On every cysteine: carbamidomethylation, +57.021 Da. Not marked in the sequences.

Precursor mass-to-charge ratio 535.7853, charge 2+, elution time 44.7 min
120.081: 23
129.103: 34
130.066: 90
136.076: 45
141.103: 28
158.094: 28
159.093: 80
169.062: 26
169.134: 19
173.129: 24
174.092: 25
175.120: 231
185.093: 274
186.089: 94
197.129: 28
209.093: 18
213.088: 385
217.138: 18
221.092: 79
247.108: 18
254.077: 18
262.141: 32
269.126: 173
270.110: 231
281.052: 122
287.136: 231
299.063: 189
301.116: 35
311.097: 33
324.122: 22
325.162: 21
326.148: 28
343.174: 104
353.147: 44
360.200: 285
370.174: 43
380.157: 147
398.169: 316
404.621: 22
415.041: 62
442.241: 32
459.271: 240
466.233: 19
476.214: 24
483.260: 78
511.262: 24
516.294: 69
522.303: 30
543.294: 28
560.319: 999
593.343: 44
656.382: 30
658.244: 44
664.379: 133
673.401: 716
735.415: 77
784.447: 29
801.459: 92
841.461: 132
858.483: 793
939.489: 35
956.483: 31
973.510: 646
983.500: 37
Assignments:
175.120,y1 +R
360.200,y3 +GQ
459.271,y4 +V
560.319,y5 +T
673.401,y6 +I
801.459,y7 +Q
858.483,y8 +G
973.510,y9 +D
213.088,b2 +PD
270.110,b3 +G
398.169,b4 +Q
158.094,y1-NH3
343.174,y3-NH3
442.241,y4-NH3
543.294,y5-NH3
656.382,y6-NH3
841.461,y8-NH3
956.483,y9-NH3
380.157,b4-H2O
185.093,a2
370.174,a4
186.089,internal GQ
301.116,internal DGQ
Top candidate: PDGQITVGQR
Conf.: confident
Molecular formula: C44H75N15O16
Mass error: +4.1 ppm
Share of listed intensity explained: 73%
Bond coverage: 8 of 9
Taxon: Homo sapiens
Precursor neutral mass: 1069.556 Da
Order not shown by the fragments: G8-Q9

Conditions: The biological source of the sample is Homo sapiens. Fragmentation = HCD.